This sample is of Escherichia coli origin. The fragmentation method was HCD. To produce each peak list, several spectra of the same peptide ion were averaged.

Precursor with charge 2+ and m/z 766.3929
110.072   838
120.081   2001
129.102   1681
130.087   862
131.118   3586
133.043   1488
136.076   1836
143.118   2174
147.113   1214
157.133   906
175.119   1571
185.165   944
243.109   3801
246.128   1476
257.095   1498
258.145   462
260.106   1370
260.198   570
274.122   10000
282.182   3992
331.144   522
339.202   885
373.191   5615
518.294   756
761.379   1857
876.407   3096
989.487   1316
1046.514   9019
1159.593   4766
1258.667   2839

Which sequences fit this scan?
LC[Carbamidomethyl]VIGIDNEELTR
Chance of being right: 99%

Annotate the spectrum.
imm(C(cam)): 133.043
y1: 175.119
a2: 246.128
C[Carbamidomethyl]V internal: 260.106
b2: 274.122
b3: 373.191
y4: 518.294
y6: 761.379
y7: 876.407
y8: 989.487
y9: 1046.514
y10: 1159.593
y11: 1258.667

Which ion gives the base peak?
The annotation at m/z 274.122 is b2, which stands for the first 2 residues (LC), charge 1+.

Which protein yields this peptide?
Xylose operon regulatory protein (xylR, P0ACI3), residues 213 to 225.

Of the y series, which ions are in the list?
y1, y4, y6, y7, y8, y9, y10 and y11.